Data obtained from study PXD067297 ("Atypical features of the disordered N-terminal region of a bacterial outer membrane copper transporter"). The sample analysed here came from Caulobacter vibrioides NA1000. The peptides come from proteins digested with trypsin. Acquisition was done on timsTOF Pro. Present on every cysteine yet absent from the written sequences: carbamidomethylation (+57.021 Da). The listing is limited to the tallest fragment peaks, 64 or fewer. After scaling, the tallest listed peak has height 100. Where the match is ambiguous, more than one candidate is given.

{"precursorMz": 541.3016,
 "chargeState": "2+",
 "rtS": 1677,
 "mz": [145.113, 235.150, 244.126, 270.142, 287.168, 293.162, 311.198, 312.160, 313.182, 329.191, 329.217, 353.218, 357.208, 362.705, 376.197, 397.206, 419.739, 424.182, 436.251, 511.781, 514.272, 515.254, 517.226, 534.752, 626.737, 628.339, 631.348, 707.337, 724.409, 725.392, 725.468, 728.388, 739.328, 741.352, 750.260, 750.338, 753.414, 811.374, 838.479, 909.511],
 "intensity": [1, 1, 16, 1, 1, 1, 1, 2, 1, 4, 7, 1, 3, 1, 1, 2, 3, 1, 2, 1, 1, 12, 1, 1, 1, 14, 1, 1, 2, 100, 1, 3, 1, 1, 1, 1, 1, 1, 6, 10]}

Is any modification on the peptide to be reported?
Yes. To report: deamidation on Q8.

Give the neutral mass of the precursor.
Evaluating 2 × (m/z − 1.00728) gives 1080.589 Da.

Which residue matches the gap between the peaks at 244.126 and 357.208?
That is a gap of 113.082, so it matches leucine or isoleucine (L/I) (residue mass 113.084).

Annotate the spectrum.
ion	m/z
y3	329.191
y5	515.254
y6	628.339
y7	725.392
y8	838.479
y8^2+	419.739
y9	909.511
b3	244.126
b4	357.208
b8	753.414
y3-NH3	312.160
b5-H2O	436.251
a4	329.217
internal AALP	353.218
internal PLGQ(deam)	397.206

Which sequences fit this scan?
1. TAALPLGQ(deam)PGR, probability 0.95

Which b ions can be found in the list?
b3, b4 and b8.

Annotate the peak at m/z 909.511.
The annotation at m/z 909.511 is y9, which stands for the last 9 residues (ALPLGQPGR), charge 1+.

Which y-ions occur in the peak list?
y3, y5, y6, y7, y8 and y9.

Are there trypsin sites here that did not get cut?
It has none.